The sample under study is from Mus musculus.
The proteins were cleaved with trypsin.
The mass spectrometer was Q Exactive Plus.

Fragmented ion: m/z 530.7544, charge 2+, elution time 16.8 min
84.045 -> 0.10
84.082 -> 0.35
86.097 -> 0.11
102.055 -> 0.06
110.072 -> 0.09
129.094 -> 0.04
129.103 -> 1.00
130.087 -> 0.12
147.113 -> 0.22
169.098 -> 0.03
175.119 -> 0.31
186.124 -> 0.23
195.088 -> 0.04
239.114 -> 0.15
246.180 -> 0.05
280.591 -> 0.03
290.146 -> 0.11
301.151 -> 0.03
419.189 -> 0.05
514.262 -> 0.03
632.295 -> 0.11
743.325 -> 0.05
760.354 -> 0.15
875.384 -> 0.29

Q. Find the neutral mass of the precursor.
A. Multiplying (m/z − 1.00728) by 2 gives a neutral mass of 1059.494 Da.

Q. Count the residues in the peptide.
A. Length: 9 residues.

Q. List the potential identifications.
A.
- GKDQNVEDR	99%

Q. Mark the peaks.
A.
y1	175.119
y2	290.146
y3	419.189
y5	632.295
y6	760.354
y7	875.384
b2	186.124
b3	301.151
y6-17	743.325
b2-17	169.098
imm(E-18)	84.045
imm(K-17)	84.082
imm(E)	102.055